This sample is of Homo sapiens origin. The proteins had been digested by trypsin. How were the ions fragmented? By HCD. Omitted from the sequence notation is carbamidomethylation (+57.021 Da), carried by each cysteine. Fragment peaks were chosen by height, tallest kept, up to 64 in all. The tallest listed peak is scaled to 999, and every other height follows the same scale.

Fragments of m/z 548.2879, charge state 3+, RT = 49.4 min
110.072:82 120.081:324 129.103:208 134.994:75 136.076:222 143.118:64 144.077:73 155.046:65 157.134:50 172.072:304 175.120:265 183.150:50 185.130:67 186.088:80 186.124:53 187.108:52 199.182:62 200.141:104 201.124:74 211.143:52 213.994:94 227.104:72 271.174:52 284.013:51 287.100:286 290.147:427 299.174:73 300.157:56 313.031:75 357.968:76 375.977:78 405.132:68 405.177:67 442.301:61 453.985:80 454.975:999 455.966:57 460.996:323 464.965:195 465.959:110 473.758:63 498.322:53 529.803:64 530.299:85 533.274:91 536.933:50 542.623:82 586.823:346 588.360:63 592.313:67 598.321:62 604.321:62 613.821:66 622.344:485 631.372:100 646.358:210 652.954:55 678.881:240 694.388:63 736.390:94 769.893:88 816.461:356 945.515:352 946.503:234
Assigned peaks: 175.120 = y(1); 290.147 = y(2); 405.177 = y(3); 533.274 = y(4); 646.358 = y(5); 816.461 = y(7); 945.515 = y(8); 529.803 = y(9)++; 586.823 = y(10)++; 622.344 = y(11)++; 678.881 = y(12)++; 736.390 = y(13)++; 172.072 = b(2); 287.100 = b(3); 613.821 = y(11)-NH3++; 155.046 = b(2)-NH3; 144.077 = a(2); 542.623 = prec-NH3+++; 157.134 = int(LA-CO); 185.130 = int(LA); 186.088 = int(AN); 299.174 = int(LAN); 300.157 = int(DLA)
Peptide: NGDLANIEGILKN(+0.98)DR, 99%
Calculated mass: 1641.8322 Da; Precursor mass error: +5.9 ppm; Share of listed intensity explained: 46%; Cleavages seen: 12 of 14; Protein's organism: Homo sapiens